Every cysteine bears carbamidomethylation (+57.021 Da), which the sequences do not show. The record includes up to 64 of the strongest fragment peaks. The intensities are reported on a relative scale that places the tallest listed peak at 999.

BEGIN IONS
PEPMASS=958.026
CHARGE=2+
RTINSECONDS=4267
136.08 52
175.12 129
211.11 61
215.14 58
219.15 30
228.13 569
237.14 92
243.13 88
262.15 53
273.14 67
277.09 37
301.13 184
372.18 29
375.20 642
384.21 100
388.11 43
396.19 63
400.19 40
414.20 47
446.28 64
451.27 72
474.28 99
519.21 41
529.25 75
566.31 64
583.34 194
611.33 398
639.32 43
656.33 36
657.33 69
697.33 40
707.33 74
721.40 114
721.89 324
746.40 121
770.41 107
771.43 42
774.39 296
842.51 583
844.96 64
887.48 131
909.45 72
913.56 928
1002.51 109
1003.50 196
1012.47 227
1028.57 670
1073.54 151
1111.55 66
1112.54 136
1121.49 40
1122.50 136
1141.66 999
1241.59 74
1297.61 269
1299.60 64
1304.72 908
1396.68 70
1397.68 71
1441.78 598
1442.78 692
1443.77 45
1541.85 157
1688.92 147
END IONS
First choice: VQFVHYLDAPSLALVSR [99%]
Modified residues: none
Molecular formula: C89H139N23O24
Calculated monoisotopic mass: 1914.0363 Da
Backbone bonds with an ion: 10 of 16
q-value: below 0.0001
Protein: eIF-2-alpha kinase activator GCN1 (SMACR_07644, A0A8S8ZWV6)
Protein positions: 1597-1613
Precursor neutral mass: 1914.037 Da
Order taken from the database: V1-Q2, P10-V15
Annotated peaks:
136.08 imm Y
175.12 y1
211.11 b2-NH3
228.13 b2
237.14 VH internal
262.15 y2
273.14 HY-CO internal
301.13 HY internal
375.20 b3
384.21 FVH internal
446.28 a4
474.28 b4
583.34 a5
611.33 b5
721.40 y13++
746.40 a6
774.39 b6
842.51 y8
887.48 b7
913.56 y9
1002.51 b8
1028.57 y10
1073.54 b9
1141.66 y11
1304.72 y12
1441.78 y13
1442.78 y13 M+1

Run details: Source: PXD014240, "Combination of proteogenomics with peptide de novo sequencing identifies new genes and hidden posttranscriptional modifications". The sample analysed here came from Sordaria macrospora. Protein digestion was performed with trypsin.